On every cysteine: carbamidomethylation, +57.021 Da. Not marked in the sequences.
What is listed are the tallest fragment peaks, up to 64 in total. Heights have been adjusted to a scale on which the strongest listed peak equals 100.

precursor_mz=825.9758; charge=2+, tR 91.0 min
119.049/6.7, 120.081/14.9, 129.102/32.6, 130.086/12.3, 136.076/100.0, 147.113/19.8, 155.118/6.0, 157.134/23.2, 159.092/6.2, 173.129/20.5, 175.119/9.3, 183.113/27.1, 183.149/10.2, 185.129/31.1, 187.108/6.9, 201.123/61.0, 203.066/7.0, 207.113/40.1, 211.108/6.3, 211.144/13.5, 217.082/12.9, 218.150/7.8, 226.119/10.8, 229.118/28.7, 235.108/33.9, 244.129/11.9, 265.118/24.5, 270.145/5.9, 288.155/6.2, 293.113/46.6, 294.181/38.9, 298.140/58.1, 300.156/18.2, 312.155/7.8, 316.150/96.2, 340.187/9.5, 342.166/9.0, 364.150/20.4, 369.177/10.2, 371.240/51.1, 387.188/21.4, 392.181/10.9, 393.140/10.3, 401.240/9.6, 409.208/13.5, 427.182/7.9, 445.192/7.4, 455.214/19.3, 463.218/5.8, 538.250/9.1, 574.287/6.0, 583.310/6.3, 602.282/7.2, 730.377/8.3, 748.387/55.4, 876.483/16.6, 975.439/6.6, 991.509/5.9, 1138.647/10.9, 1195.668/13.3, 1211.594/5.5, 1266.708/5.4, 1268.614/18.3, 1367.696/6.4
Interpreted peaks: a2 (157.134) | y1 (175.119) | b2 (185.129) | y3 (371.240) | y10 (1138.647) | y11 (1195.668) | y12 (1266.708)
Ranking:
1. ALVTAGPTIEVIDPVR: strong, 90%
Modified residues: none
Elemental formula: C74H127N19O23
Precursor error: +1.1 ppm
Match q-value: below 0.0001
Source protein: Coenzyme A biosynthesis bifunctional protein CoaBC (coaBC, A0AA40JKS6)
Protein positions: 192-207
Species: Staphylococcus aureus

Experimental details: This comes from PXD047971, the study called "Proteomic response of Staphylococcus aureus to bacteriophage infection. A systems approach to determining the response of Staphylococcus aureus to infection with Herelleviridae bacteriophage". Source organism: Staphylococcus aureus. Experimental condition: strain: SA191REV (sequence type 239); material: cells; medium: LB. Digestion enzyme: trypsin. Spectra from Q Exactive HF.